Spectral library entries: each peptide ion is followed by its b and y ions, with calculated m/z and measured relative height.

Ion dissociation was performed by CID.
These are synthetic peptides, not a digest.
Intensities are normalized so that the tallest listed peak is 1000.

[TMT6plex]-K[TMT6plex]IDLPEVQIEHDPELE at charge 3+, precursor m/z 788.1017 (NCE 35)
mass=1623.972, height=10 "b10"; mass=1547.759, height=40 "y13"
mass=1434.675, height=20 "y12"; mass=1381.846, height=10 "b8"
mass=1253.787, height=20 "b7"; mass=1109.511, height=30 "y9"
mass=1108.122, height=80 "b15^2"; mass=1051.580, height=150 "b14^2"
mass=981.452, height=10 "y8"; mass=938.533, height=1000 "b12^2"
mass=928.623, height=50 "b4"; mass=881.019, height=150 "b11^2"
mass=868.368, height=20 "y7"; mass=815.539, height=90 "b3"
mass=812.490, height=160 "b10^2"; mass=747.968, height=130 "b9^2"
mass=739.326, height=680 "y6"; mass=717.841, height=20 "y12^2"
mass=700.512, height=10 "b2"; mass=691.426, height=300 "b8^2"
mass=627.397, height=110 "b7^2"; mass=602.267, height=70 "y5"
mass=587.428, height=40 "b1"; mass=577.863, height=110 "b6^2"
mass=513.342, height=20 "b5^2"; mass=487.240, height=150 "y4"
mass=464.815, height=80 "b4^2"; mass=408.273, height=350 "b3^2"
mass=350.760, height=10 "b2^2"; mass=261.145, height=20 "y2"

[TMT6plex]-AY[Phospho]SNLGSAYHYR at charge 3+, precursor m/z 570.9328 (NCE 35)
mass=1236.550, height=30 "b9"; mass=1073.487, height=30 "b8"
mass=1002.450, height=20 "b7"; mass=966.479, height=50 "y8"
mass=915.417, height=110 "b6"; mass=858.396, height=290 "b5"
mass=853.395, height=800 "y7"; mass=796.374, height=460 "y6"
mass=768.840, height=250 "b11^2"; mass=745.312, height=1000 "b4"
mass=709.342, height=470 "y5"; mass=705.796, height=70 "y11^2"
mass=687.308, height=410 "b10^2"; mass=638.305, height=750 "y4"
mass=631.269, height=80 "b3"; mass=584.281, height=50 "y10^2"
mass=544.237, height=740 "b2"; mass=540.765, height=300 "y9^2"
mass=483.743, height=220 "y8^2"; mass=475.241, height=600 "y3"
mass=427.201, height=520 "y7^2"; mass=398.690, height=260 "y6^2"
mass=355.174, height=180 "y5^2"; mass=338.182, height=370 "y2"
mass=319.656, height=160 "y4^2"; mass=301.207, height=80 "b1"
mass=238.124, height=150 "y3^2"; mass=175.119, height=110 "y1"

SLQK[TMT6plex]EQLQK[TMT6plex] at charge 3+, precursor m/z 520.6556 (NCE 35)
mass=943.541, height=30 "b6"; mass=874.520, height=30 "y5"
mass=815.482, height=80 "b5"; mass=745.477, height=90 "y4"
mass=686.440, height=90 "b4"; mass=680.422, height=60 "y7^2"
mass=617.418, height=570 "y3"; mass=616.392, height=160 "y6^2"
mass=592.845, height=160 "b8^2"; mass=528.816, height=280 "b7^2"
mass=504.334, height=1000 "y2"; mass=472.274, height=480 "b6^2"
mass=437.763, height=40 "y5^2"; mass=408.245, height=140 "b5^2"
mass=376.276, height=480 "y1"; mass=373.242, height=60 "y4^2"
mass=343.724, height=80 "b4^2"; mass=329.182, height=40 "b3"
mass=309.213, height=80 "y3^2"; mass=252.671, height=20 "y2^2"
mass=201.123, height=30 "b2"

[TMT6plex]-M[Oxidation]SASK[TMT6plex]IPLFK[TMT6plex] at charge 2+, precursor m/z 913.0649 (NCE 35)
mass=1449.854, height=130 "b9"; mass=1448.924, height=80 "y9"
mass=1361.892, height=50 "y8"; mass=1302.786, height=70 "b8"
mass=1290.855, height=90 "y7"; mass=1203.823, height=40 "y6"
mass=1092.649, height=490 "b6"; mass=979.565, height=130 "b5"
mass=846.565, height=130 "y5"; mass=733.481, height=1000 "y4"
mass=725.431, height=160 "b9^2"; mass=724.966, height=80 "y9^2"
mass=681.450, height=70 "y8^2"; mass=651.896, height=20 "b8^2"
mass=645.931, height=40 "y7^2"; mass=636.428, height=20 "y3"
mass=622.307, height=10 "b4"; mass=602.415, height=30 "y6^2"
mass=546.828, height=50 "b6^2"; mass=535.275, height=20 "b3"
mass=523.344, height=100 "y2"; mass=490.286, height=20 "b5^2"
mass=464.238, height=10 "b2"; mass=377.206, height=40 "b1"
mass=376.276, height=150 "y1"

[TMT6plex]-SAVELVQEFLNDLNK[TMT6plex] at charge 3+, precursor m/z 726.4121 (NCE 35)
mass=1574.826, height=13 "b12"; mass=1345.756, height=80 "b10"
mass=1232.672, height=147 "b9"; mass=1221.668, height=27 "y8"
mass=1092.625, height=67 "y7"; mass=1085.604, height=307 "b8"
mass=956.561, height=173 "b7"; mass=945.557, height=107 "y6"
mass=931.017, height=80 "y14^2"; mass=895.498, height=67 "y13^2"
mass=845.964, height=160 "y12^2"; mass=832.473, height=493 "y5"
mass=828.503, height=587 "b6"; mass=781.443, height=67 "y11^2"
mass=729.434, height=120 "b5"; mass=718.430, height=240 "y4"
mass=675.367, height=147 "y9^2"; mass=616.350, height=160 "b4"
mass=611.337, height=200 "y8^2"; mass=603.403, height=347 "y3"
mass=546.816, height=93 "y7^2"; mass=490.319, height=1000 "y2"
mass=487.308, height=120 "b3"; mass=473.282, height=667 "y6^2"
mass=416.740, height=40 "y5^2"; mass=388.239, height=27 "b2"
mass=376.276, height=947 "y1"; mass=359.718, height=53 "y4^2"

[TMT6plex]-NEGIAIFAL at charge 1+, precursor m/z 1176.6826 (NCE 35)
mass=1045.588, height=760 "b8"; mass=974.551, height=860 "b7"
mass=827.482, height=1000 "b6"; mass=714.398, height=770 "b5"
mass=643.361, height=380 "b4"; mass=530.277, height=160 "b3"
mass=473.256, height=120 "b2"; mass=344.213, height=20 "b1"

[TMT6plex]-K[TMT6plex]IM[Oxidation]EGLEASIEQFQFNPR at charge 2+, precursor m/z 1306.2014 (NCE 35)
mass=1635.812, height=400 "y14"; mass=1336.664, height=400 "y11"
mass=1265.627, height=1000 "y10"; mass=936.469, height=400 "y7"
mass=587.428, height=200 "b1"

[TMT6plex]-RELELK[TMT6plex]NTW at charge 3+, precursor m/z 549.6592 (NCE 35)
mass=1132.656, height=43 "y7"; mass=890.530, height=304 "y5"
mass=870.525, height=87 "b5"; mass=777.446, height=217 "y4"
mass=757.441, height=130 "b4"; mass=721.940, height=522 "b8^2"
mass=671.416, height=435 "b7^2"; mass=614.395, height=478 "b6^2"
mass=566.832, height=87 "y7^2"; mass=435.766, height=130 "b5^2"
mass=386.271, height=130 "b1"; mass=379.224, height=1000 "b4^2"
mass=314.703, height=217 "b3^2"; mass=306.145, height=261 "y2"
mass=258.161, height=348 "b2^2"; mass=205.097, height=174 "y1"
mass=193.639, height=87 "b1^2"